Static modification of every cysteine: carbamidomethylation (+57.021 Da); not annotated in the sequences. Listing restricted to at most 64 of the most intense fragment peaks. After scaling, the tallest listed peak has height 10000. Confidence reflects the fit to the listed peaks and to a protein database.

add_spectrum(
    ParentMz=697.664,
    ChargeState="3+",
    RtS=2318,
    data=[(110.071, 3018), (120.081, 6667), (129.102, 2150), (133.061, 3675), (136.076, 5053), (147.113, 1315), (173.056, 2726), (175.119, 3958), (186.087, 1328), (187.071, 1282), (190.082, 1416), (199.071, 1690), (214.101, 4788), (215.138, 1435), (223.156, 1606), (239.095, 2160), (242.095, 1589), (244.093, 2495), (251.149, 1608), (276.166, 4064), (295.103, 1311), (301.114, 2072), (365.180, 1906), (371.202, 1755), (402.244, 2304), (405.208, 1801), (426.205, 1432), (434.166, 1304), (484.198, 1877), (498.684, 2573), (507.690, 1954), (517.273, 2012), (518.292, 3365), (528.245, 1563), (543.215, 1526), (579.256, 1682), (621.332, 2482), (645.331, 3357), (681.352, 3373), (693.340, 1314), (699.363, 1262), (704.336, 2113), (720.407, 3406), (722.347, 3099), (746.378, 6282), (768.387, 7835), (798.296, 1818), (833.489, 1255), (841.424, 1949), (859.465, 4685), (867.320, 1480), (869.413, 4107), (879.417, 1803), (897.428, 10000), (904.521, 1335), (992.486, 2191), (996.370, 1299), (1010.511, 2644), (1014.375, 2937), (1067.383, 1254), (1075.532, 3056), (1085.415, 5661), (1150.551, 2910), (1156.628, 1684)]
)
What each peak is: b2-NH3^2 (120.08), immonium Y (136.08), y1 (175.12), y6-NH3^2 (365.18), b3 (371.20), y3 (402.24), b7-H2O^2 (426.21), y4 (517.27), y5 (645.33), b6-H2O (704.34), b6 (722.35), y6 (746.38), a7 (841.42), y7 (859.47), b7 (869.41), y9 (1075.53)
Candidates, best first:
1) RVDYSTFM[Oxidation]SELTQDQVR, probability 0.99
Mods: oxidation on M8
Elemental formula: C88H139N25O32S
Theoretical neutral mass: 2089.9739 Da
Intensity explained: 31%
Residues whose order the peaks leave open: R1-D3, Y4-T6, S9-E10, Q15-V16

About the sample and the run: The proteins underwent trypsin digestion. Mass spectrometer Q Exactive, fragmentation HCD.